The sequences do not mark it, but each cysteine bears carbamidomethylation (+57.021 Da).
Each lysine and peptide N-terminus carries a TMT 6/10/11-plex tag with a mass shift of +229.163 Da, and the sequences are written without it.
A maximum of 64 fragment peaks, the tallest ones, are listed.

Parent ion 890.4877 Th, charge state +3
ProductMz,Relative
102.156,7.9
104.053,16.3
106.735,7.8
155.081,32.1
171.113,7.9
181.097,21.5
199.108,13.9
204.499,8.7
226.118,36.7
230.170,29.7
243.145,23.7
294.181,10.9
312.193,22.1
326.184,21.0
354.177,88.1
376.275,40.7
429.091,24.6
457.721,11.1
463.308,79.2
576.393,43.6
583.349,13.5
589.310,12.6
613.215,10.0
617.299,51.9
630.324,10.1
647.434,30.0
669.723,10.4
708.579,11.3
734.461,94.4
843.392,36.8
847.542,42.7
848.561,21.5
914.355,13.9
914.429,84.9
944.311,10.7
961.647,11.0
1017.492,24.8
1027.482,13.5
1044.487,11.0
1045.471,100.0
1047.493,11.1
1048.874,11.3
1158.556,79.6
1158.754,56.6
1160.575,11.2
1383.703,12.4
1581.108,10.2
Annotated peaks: 376.275 y1, 463.308 y2, 576.393 y3, 647.434 y4, 734.461 y5, 847.542 y6, 617.299 b3, 843.392 b5, 914.429 b6, 1045.471 b7, 1158.556 b8, 589.310 a3, 155.081 internal-PG, 171.113 internal-PT-CO, 181.097 internal-PT-H2O, 199.108 internal-PT, 226.118 internal-QP, 294.181 internal-PTL-H2O, 312.193 internal-PTL, 354.177 internal-PGAQ, 583.349 internal-PTLISA, 104.053 immonium M, 230.170 intact tag
Candidate peptides:
1) EEEPEAMLPGAQPTLISAISK, 0.99
Modifications: only the fixed ones
Monoisotopic mass: 2668.4399 Da
Error: +0.5 ppm
Intensity explained: 73%
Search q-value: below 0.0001
Organism: Rattus norvegicus
Observed mass: 2668.441 Da
Order not shown by the fragments: E1-E3, P4-E5, P9-L15

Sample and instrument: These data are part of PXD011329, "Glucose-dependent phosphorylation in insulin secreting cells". In terms of species, the sample is from Rattus norvegicus. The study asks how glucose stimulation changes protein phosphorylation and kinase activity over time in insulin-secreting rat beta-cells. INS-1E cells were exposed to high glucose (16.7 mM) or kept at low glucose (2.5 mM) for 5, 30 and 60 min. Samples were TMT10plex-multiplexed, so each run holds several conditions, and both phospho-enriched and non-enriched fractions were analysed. Experimental condition: strain: INS-1E; material: cell lysate; medium: Krebs-Ringer bicarbonate HEPES buffer; multiplexed conditions: high glucose 16.7 mM and low glucose 2.5 mM at 5, 30 and 60 min. Digestion protease: trypsin. The mass spectrometer used for acquisition was LTQ Orbitrap Elite.